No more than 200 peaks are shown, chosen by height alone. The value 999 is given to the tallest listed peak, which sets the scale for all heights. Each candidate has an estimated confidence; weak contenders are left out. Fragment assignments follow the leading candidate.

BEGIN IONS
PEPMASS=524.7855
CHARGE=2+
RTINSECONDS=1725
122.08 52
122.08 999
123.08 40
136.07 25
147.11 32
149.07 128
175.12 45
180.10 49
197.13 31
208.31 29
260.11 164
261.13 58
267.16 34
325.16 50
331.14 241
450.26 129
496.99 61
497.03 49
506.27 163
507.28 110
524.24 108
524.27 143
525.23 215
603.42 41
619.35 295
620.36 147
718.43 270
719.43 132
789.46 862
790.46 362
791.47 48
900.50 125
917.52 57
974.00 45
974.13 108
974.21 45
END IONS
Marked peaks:
y7 789.46
y7 M+1 790.46
y5 619.35
y6 718.43
b3 331.14
b2 260.11
y4 506.27
y5 M+1 620.36
y6 M+1 719.43
y8-H2O 2+ 450.26
y8-NH3 900.50
y4 M+1 507.28
y8 917.52
y7 M+2 791.47
y1 175.12
Peptide matches:
#1 MQAVLSMIR 0.99
Mass error: -0.4 ppm
Intensity explained: 57%
Measured neutral mass: 1047.556 Da
Residues whose order the peaks leave open: S6-I8

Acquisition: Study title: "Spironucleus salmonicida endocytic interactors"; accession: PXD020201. This sample is of Spironucleus salmonicida origin. Sample details: extract: native anti-HA co-immunoprecipitation eluate. Protease for the digest: trypsin. The experiment used Orbitrap Fusion Lumos as its mass spectrometer.